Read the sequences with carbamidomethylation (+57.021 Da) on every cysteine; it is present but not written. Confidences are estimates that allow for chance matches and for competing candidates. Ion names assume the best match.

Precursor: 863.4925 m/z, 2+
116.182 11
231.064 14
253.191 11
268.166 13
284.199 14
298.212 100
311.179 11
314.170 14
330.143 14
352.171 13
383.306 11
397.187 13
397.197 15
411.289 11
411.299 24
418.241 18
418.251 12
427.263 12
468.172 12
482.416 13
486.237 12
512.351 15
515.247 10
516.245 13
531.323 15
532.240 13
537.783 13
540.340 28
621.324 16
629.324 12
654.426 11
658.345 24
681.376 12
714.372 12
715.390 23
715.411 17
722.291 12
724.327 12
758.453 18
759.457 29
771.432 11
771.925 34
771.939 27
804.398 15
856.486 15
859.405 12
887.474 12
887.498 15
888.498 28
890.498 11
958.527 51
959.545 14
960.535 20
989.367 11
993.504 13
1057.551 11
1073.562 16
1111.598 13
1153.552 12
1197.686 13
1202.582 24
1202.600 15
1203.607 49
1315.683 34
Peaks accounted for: 418.241 = y3 +KDR, 531.323 = y4 +I, 758.453 = y6 +NI, 887.498 = y7 +E, 958.527 = y8 +A, 1073.562 = y9 +D, 1202.600 = y10 +E, 1315.683 = y11 +I, 658.345 = y11^2+, 771.432 = y13^2+ +LI, 298.212 = b3 +AIL, 411.299 = b4 +I
Peptide call: AILIIEDAENIIKDR
Certainty: very high, 99%
Formula: C76H132N20O25
Calculated monoisotopic mass: 1724.9672 Da
Cleavages seen: 10 of 14
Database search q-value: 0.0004
Termini: one end was not made by the enzyme

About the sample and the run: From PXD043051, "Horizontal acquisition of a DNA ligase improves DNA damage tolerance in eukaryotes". The sample analysed here came from Adineta vaga. Soluble protein extraction by Dounce lysis, dialysis, FASP tryptic digestion, nanoUHPLC (C18 25 cm) on timsTOF Pro (Bruker) nanoLC-MS/MS. Conditions of this sample: material: whole animal soluble protein extract. Peptides were generated by digestion with trypsin. The spectra were recorded on timsTOF Pro.